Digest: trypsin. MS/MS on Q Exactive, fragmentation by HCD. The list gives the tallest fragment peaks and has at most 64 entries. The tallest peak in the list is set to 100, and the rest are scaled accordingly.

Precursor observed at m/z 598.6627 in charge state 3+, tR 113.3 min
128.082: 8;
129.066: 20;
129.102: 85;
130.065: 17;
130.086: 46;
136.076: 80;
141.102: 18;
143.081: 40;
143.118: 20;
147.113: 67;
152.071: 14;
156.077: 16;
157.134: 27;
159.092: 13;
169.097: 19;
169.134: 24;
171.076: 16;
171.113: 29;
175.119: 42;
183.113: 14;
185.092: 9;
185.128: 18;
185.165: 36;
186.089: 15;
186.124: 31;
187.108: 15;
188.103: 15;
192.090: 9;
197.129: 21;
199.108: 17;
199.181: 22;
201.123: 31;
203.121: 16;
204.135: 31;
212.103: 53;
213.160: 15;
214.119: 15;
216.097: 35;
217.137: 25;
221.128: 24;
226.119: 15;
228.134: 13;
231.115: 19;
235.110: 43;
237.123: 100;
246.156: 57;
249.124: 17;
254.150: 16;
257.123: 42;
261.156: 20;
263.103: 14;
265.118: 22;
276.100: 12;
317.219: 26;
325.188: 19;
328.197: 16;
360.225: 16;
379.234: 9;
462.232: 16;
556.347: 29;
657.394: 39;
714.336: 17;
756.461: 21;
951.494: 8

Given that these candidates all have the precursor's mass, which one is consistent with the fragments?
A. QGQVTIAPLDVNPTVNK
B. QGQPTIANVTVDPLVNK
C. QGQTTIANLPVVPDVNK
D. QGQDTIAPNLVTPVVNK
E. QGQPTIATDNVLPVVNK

D fits best. Matches among the b and y ions: 4 for A, 4 for B, 4 for C, 8 for D and 5 for E.

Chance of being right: 99%
What each peak is: y1-H2O = 129.102, y1-NH3 = 130.086, y1 = 147.113, b2 = 186.089, y2 = 261.156, y3 = 360.225, y5 = 556.347, y6 = 657.394, b7 = 714.336, y7 = 756.461